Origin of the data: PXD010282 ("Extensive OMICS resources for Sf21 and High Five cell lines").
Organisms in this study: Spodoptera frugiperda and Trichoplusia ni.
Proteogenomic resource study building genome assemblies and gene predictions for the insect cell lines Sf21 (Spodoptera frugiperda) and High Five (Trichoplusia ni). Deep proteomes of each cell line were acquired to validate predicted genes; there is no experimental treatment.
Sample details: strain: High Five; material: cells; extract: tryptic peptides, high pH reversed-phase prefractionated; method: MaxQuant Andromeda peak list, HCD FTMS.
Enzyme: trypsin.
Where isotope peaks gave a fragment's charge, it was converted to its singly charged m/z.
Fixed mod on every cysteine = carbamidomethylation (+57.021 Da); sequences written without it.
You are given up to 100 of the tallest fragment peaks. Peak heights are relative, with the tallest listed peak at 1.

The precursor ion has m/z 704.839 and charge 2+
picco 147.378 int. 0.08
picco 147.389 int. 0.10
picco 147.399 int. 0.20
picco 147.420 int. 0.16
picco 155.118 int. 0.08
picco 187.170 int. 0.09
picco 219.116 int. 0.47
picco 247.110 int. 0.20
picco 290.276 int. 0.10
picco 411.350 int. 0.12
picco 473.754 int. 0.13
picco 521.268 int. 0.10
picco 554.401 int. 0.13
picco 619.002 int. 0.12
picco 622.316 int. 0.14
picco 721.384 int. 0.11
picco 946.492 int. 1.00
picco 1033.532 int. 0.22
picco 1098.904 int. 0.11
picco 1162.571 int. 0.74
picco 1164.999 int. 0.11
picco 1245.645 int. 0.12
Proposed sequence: M[Oxidation]VESPQVTSTTGR
Reliability: 0.99
Molecular formula: C56H97N17O23S
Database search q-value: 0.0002
Neutral mass: 1407.663 Da
Assigned peaks:
| m/z | ion |
|---|---|
| 219.12 | a2+ |
| 247.11 | b2+ |
| 473.75 | y9++ |
| 521.27 | y5+ |
| 622.32 | y6+ |
| 721.38 | y7+ |
| 946.49 | y9+ |
| 1033.53 | y10+ |
| 1162.57 | y11+ |